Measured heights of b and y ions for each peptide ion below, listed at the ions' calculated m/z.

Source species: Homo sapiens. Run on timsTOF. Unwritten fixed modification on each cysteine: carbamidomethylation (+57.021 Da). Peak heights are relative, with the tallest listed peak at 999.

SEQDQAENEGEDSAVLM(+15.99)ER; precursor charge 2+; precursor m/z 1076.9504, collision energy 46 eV
304.162 621 y2
345.140 607 b3
451.197 651 y3
460.167 318 b4
564.281 326 y4
588.226 414 b5
659.263 148 b6
663.349 370 y5
734.387 999 y6
788.306 733 b7
821.419 340 y7
902.349 170 b8
936.445 488 y8
1031.391 710 b9
1065.488 725 y9
1122.510 407 y10
1217.455 400 b11
1251.552 185 y11
1332.482 67 b12
1365.595 414 y12
1490.551 414 b14
1565.675 237 y14

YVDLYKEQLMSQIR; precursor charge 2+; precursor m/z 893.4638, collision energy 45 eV
378.166 785 b3
491.250 999 b4
503.294 701 y4
634.334 523 y5
654.313 690 b5
747.418 619 y6
875.477 369 y7
911.451 975 b7
1004.519 488 y8
1039.510 488 b8
1132.614 619 y9
1295.678 690 y10

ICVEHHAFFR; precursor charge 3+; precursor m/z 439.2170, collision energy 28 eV
469.256 437 y3
521.765 999 y8^2
540.293 611 y4
601.780 679 y9^2
677.352 727 y5
814.411 640 y6
943.453 737 y7

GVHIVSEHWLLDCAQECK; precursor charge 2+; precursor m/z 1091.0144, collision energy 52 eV
294.156 404 b3
307.143 999 y2
407.240 666 b4
506.309 630 b5
593.341 773 b6
722.383 404 b7
795.312 464 y6
1045.521 701 b9
1136.507 690 y9

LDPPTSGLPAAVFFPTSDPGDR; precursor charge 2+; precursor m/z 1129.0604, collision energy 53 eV
444.220 999 y4
668.325 263 b7
781.409 299 b8
844.380 321 y8
1119.604 147 b12
1413.741 161 b14
1476.712 236 y14

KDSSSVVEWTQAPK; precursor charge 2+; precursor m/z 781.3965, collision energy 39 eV
244.166 560 y2
315.203 738 y3
331.161 999 b3
418.193 681 b4
505.225 280 b5
544.309 700 y5
604.294 355 b6
703.362 448 b7
730.388 570 y6
832.405 261 b8
859.431 448 y7
958.499 392 y8
1057.568 560 y9
1119.532 448 b10
1144.600 355 y10
1231.632 840 y11
1318.627 243 b12
1433.691 616 y13

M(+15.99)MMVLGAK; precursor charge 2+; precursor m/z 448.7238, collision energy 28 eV
218.150 580 y2
275.171 640 y3
388.255 785 y4
410.124 427 b3
487.324 512 y5
509.192 623 b4
618.364 999 y6
679.298 359 b6
749.405 529 y7
750.335 478 b7